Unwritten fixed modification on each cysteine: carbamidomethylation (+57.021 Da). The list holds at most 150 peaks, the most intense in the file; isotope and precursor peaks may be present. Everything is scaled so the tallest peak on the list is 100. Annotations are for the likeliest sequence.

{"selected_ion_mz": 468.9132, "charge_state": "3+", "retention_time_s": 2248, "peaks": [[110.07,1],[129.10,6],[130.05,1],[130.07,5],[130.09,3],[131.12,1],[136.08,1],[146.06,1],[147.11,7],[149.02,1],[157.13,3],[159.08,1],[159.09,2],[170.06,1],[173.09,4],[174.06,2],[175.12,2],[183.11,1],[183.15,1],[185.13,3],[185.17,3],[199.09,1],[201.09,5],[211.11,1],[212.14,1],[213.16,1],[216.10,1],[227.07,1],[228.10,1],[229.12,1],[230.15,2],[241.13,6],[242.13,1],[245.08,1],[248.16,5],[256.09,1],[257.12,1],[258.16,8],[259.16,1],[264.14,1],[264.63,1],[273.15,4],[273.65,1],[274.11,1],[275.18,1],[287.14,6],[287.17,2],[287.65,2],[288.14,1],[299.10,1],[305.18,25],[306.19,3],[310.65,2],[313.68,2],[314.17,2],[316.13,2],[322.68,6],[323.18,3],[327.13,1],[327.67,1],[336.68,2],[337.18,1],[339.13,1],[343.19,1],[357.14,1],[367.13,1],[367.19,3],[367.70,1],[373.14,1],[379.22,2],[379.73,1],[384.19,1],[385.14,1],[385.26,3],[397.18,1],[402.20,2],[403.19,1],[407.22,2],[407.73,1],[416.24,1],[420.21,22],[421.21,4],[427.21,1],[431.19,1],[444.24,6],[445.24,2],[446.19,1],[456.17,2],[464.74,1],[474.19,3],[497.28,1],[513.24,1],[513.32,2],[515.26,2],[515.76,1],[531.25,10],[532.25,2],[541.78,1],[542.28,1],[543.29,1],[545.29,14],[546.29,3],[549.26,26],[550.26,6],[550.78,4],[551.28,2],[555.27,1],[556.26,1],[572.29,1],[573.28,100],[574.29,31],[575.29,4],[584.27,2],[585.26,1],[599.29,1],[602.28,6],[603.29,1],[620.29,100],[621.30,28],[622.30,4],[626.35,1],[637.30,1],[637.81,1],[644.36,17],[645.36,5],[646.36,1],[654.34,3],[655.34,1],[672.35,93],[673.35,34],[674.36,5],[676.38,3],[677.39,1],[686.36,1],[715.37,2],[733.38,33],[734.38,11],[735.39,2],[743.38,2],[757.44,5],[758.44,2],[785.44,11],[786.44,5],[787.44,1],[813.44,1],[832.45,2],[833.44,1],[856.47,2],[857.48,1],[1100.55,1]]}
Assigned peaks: 147.11 y1 +K, 248.16 y2 +T, 305.18 y3 +G, 420.21 y4 +D, 549.26 y5 +E, 620.29 y6 +A, 310.65 y6++, 733.38 y7 +I, 367.19 y7++, 832.45 y8 +V, 258.16 b2 +TR, 444.24 b3 +W, 573.28 b4 +E, 287.14 b4++, 672.35 b5 +V, 336.68 b5++, 785.44 b6 +I, 856.47 b7 +A, 1100.55 b9 +ED, 550.78 b9++, 129.10 y1-H2O, 130.09 y1-NH3, 230.15 y2-H2O, 287.17 y3-H2O, 402.20 y4-H2O, 531.25 y5-H2O, 602.28 y6-H2O, 715.37 y7-H2O, 241.13 b2-NH3, 427.21 b3-NH3, 555.27 b4-H2O, 556.26 b4-NH3, 654.34 b5-H2O, 327.67 b5-H2O++, 545.29 a4, 644.36 a5, 757.44 a6, 157.13 int IA-CO, 159.08 int GT, 173.09 int AE-CO, 185.13 int IA, 185.17 int VI-CO, 201.09 int AE, 211.11 int EV-H2O, 213.16 int VI, 227.07 int ED-H2O, 229.12 int EV, 245.08 int ED, 256.09 int DGT-H2O, 274.11 int DGT, 314.17 int IAE, 343.19 int RW, 373.14 int AEDG, 159.09 imm W, 242.13 b2-NH3 iso1, 259.16 b2 iso1, 287.65 b4++ iso1, 306.19 y3 iso1, 337.18 b5++ iso1, 367.70 y7++ iso1, 421.21 y4 iso1, 445.24 b3 iso1, 532.25 y5-H2O iso1, 546.29 a4 iso1, 550.26 y5 iso1, 551.28 b9++ iso1, 574.29 b4 iso1, 575.29 b4 iso2, 603.29 y6-H2O iso1, 621.30 y6 iso1, 622.30 y6 iso2, 645.36 a5 iso1, 646.36 a5 iso2, 655.34 b5-H2O iso1, 673.35 b5 iso1, 674.36 b5 iso2, 734.38 y7 iso1, 735.39 y7 iso2, 758.44 a6 iso1, 786.44 b6 iso1, 787.44 b6 iso2, 857.48 b7 iso1
Candidates:
  TRWEVIAEDGTK (0.99)
PTMs: none; Monoisotopic mass: 1403.7045 Da; Share of listed intensity explained: 90%; Observed mass: 1403.718 Da; Residues whose order the peaks leave open: T1-R2

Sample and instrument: This one is from Homo sapiens. Acquired with HCD fragmentation.